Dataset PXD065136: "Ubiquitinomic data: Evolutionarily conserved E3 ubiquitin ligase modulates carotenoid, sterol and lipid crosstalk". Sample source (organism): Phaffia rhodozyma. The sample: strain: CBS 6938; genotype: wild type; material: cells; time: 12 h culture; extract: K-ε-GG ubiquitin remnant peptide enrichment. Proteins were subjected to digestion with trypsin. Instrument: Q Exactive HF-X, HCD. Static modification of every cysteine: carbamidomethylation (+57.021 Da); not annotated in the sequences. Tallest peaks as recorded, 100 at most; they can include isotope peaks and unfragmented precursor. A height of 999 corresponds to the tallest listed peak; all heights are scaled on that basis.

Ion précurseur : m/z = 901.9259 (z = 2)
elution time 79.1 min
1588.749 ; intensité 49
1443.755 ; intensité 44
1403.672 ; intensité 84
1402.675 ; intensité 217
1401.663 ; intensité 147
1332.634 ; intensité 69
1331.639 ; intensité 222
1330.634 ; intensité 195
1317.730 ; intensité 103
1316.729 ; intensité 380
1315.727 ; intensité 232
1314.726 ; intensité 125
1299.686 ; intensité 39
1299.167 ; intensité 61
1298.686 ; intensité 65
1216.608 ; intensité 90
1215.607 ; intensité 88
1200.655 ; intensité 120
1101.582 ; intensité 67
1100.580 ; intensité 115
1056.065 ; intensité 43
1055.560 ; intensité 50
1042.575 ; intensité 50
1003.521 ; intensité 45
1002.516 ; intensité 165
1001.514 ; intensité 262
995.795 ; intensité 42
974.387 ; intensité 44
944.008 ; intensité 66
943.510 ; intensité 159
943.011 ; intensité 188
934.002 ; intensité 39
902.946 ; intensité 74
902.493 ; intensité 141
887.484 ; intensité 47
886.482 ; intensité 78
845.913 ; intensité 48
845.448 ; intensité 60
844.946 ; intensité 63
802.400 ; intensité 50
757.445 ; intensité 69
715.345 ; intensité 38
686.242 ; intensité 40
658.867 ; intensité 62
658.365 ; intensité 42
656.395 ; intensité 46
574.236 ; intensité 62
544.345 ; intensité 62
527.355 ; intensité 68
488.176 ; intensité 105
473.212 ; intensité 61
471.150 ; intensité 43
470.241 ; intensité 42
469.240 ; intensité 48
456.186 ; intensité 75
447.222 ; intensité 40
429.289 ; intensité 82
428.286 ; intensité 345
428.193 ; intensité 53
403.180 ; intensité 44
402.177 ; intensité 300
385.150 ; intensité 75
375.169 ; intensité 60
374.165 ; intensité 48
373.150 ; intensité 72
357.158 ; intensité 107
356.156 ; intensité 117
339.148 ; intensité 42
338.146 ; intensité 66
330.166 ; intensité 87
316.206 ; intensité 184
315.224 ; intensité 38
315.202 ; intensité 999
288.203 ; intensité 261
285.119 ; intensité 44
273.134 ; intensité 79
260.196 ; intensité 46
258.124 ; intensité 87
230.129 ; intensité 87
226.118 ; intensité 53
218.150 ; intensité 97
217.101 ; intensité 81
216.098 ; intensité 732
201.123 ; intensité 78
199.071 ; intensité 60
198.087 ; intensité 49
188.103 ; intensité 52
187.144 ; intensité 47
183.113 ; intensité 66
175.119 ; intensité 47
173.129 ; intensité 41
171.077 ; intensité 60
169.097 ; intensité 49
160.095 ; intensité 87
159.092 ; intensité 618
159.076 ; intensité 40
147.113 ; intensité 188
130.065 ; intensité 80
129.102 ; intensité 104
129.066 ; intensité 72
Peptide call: TNWADDVDETEVLPAK (0.99)
PTMs: none; Formula: C78H119N19O30; Precursor mass error: +0.1 ppm; Backbone bonds with an ion: 14 of 15; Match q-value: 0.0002; Measured neutral mass: 1801.837 Da
Fragment annotation: [(129.102, "y1-18"), (147.113, "y1"), (159.092, "imm. W"), (160.095, "imm. W iso1"), (169.097, "internal-PA"), (188.103, "a2"), (198.087, "b2-18"), (199.071, "b2-17"), (201.123, "y2-17"), (216.098, "b2"), (217.101, "b2 iso1"), (218.150, "y2"), (230.129, "internal-WA-28"), (258.124, "internal-WA"), (315.202, "y3"), (316.206, "y3 iso1"), (330.166, "internal-TEV"), (373.150, "internal-WAD"), (385.150, "b3-17"), (402.177, "b3"), (403.180, "b3 iso1"), (428.286, "y4"), (429.289, "y4 iso1"), (456.186, "b4-17"), (473.212, "b4"), (488.176, "internal-WADD"), (527.355, "y5"), (656.395, "y6"), (686.242, "b6-17"), (757.445, "y7"), (886.482, "y8"), (887.484, "y8 iso1"), (1001.514, "y9"), (1002.516, "y9 iso1"), (1003.521, "y9 iso2"), (1100.580, "y10"), (1101.582, "y10 iso1"), (1215.607, "y11"), (1216.608, "y11 iso1"), (1330.634, "y12"), (1331.639, "y12 iso1"), (1332.634, "y12 iso2"), (1401.663, "y13"), (1402.675, "y13 iso1"), (1403.672, "y13 iso2")]